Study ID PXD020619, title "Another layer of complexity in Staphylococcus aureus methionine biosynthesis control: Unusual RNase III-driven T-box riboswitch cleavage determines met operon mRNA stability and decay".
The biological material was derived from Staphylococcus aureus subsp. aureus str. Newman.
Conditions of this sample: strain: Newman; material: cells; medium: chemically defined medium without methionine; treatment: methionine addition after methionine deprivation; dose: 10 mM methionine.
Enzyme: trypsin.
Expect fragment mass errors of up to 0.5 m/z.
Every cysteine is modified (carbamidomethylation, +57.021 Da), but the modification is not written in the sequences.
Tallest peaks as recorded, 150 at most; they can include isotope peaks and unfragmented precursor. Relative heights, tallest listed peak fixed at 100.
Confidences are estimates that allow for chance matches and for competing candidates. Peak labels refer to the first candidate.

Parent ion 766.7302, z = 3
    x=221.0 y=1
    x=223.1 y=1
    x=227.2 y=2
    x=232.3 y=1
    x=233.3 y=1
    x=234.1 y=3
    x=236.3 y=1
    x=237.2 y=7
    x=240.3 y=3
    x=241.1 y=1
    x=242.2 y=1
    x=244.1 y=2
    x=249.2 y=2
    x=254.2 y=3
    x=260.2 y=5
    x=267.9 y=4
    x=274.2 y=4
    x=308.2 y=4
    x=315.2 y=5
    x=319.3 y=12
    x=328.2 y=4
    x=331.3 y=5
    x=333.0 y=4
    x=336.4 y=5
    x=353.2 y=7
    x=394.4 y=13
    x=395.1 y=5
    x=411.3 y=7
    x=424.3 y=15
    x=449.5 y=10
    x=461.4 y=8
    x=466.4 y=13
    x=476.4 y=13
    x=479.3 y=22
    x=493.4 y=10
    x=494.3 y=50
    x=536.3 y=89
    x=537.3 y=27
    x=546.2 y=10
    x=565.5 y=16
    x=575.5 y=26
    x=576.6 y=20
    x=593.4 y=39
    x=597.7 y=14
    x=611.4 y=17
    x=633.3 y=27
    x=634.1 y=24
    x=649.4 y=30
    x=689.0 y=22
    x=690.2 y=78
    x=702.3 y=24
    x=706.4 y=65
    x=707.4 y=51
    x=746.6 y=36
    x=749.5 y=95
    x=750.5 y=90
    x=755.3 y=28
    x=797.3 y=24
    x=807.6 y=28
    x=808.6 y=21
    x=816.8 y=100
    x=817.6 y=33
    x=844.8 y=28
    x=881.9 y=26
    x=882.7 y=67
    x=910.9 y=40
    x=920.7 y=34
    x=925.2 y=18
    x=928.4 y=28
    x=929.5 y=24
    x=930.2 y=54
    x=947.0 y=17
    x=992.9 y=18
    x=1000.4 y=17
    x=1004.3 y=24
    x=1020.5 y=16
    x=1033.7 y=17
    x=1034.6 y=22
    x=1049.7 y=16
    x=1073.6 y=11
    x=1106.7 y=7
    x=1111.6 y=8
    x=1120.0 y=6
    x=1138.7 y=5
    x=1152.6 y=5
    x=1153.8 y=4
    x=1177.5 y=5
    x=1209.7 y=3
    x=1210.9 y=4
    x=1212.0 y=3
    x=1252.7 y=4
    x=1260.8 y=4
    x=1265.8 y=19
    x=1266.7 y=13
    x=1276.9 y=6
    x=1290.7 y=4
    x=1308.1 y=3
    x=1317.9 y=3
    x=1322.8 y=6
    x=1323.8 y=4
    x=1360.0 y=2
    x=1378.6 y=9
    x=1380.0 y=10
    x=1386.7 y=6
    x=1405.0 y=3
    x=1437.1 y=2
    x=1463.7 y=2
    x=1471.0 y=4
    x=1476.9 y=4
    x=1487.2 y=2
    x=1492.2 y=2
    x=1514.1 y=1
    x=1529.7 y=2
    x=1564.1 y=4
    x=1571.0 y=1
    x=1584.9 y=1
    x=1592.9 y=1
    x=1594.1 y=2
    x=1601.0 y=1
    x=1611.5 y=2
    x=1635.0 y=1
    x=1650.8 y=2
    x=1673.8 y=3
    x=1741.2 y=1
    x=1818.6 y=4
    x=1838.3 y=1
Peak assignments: y2 +GR = 232.3; y3 +S = 319.3; y4 +C = 479.3; y4(2+) = 240.3; y5 +G = 536.3; y6 +I = 649.4; y7 +G = 706.4; y8 +T = 807.6; y9 +I = 920.7; y10 +I = 1033.7; y16(2+) = 844.8; b4 = 328.2; b7 +IGL = 611.4; b12(2+) = 597.7; b13 +A = 1265.8; b13(2+) = 633.3; b14 +I = 1378.6; b14(2+) = 690.2; b15(2+) +I = 746.6; b16 +T = 1592.9; b16(2+) = 797.3; b18(2+) +GI = 881.9; b19(2+) +G = 910.9; b5-NH3 = 424.3; b17-H2O(2+) = 816.8; b7-H2O or y12-H2O(2+) = 593.4; y5 isotope = 537.3; b13 isotope = 1266.7
Leading candidate: AAANIGLEPEEVAIITGIGCSGR
Confidence: 99%
Could also be: nothing close
Chemical formula: C97H164N28O34S
Calculated monoisotopic mass: 2297.1685 Da
Intensity explained: 42%
Bonds covered: 12 of 22
From protein: Pyruvate ferredoxin oxidoreductase, beta subunit (porB, A0A0H3KCH0)
Residues: 31-53
Protein's organism: Staphylococcus aureus
Observed mass: 2297.169 Da